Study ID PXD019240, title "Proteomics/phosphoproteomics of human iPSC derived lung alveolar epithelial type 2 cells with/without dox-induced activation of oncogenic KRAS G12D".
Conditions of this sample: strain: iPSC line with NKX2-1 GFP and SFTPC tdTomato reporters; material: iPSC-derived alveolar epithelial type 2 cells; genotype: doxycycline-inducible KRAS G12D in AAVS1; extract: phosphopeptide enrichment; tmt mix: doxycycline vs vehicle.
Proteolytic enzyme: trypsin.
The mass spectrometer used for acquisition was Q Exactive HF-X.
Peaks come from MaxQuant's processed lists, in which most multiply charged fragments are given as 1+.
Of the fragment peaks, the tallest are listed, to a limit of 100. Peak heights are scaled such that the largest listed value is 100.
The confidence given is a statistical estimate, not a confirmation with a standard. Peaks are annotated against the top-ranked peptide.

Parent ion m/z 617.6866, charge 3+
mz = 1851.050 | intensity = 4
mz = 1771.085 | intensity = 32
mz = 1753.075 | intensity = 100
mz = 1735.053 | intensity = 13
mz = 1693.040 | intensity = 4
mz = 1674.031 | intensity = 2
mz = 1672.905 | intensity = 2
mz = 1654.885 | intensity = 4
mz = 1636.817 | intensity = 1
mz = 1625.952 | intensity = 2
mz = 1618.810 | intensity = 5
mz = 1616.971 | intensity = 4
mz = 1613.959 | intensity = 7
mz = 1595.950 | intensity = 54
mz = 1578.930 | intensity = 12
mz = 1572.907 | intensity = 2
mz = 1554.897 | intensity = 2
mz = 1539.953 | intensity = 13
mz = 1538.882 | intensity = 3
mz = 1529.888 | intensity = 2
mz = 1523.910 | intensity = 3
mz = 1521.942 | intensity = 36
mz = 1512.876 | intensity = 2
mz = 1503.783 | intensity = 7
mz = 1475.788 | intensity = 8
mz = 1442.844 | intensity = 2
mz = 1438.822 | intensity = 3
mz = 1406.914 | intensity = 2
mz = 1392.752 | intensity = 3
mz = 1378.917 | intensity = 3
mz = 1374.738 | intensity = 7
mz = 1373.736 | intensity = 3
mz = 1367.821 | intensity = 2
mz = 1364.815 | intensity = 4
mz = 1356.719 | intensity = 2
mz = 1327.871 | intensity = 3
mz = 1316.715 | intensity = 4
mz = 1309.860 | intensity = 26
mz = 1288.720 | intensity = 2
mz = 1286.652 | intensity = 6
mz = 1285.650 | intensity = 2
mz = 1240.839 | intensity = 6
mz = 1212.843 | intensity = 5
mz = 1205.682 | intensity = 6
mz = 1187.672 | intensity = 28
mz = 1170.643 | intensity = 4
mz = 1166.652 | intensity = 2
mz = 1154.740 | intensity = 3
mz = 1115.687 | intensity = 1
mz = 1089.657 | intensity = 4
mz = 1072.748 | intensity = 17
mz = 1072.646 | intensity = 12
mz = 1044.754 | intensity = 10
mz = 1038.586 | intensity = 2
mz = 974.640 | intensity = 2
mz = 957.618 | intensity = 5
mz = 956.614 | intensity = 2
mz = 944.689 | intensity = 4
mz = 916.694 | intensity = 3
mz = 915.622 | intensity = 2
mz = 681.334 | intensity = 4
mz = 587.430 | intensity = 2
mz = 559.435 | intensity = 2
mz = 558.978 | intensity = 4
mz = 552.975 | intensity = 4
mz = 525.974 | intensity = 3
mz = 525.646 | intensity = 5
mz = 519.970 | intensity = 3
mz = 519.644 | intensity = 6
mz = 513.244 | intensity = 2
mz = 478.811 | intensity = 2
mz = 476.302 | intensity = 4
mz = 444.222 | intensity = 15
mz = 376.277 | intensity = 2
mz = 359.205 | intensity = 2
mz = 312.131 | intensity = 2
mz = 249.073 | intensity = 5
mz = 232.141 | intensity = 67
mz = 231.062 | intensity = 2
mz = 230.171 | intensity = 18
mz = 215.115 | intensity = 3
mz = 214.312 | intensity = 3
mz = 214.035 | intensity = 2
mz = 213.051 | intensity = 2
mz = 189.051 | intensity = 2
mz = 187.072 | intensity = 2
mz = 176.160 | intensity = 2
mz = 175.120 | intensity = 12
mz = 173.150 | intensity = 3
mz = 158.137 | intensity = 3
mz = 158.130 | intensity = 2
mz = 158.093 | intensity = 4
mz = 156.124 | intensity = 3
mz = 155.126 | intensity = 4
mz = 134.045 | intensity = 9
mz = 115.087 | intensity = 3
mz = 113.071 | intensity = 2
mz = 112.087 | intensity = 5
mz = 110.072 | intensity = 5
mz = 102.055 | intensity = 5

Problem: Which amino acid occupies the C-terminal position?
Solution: R = arginine.

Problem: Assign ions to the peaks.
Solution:
m/z 175.120: y1 +R
m/z 232.141: y2 +G
m/z 444.222: y4 +PD
m/z 587.430: b1 +(+229.16)-K(+229.16)
m/z 944.689: b2 +K(+229.16)
m/z 1072.748: b3 +Q
m/z 1240.839: b5 +PA
m/z 158.093: y1-17
m/z 215.115: y2-17
m/z 513.244: y5-98
m/z 681.334: y7-98
m/z 1166.652: y9-98
m/z 1309.860: b6-98
m/z 1406.914: b7-98
m/z 1521.942: b8-98
m/z 559.435: a1
m/z 916.694: a2
m/z 1044.754: a3
m/z 1212.843: a5
m/z 1851.050: precursor
m/z 112.087: immonium R-17
m/z 230.171: tag ion

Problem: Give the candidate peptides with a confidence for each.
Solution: (+229.16)-K(+229.16)K(+229.16)QPAS(+79.97)PDGR, near certain, 99%

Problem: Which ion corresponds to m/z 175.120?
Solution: m/z 175.120 is labelled y1, which refers to the last residue (R), charge 1+.

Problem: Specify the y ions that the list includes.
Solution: y1, y2 and y4.

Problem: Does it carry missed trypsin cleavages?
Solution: Missed cleavage count: 2; located after K1 and K2.

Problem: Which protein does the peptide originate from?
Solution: Arginine-glutamic acid dipeptide repeats protein (RERE, Q9P2R6), residues 589 to 598.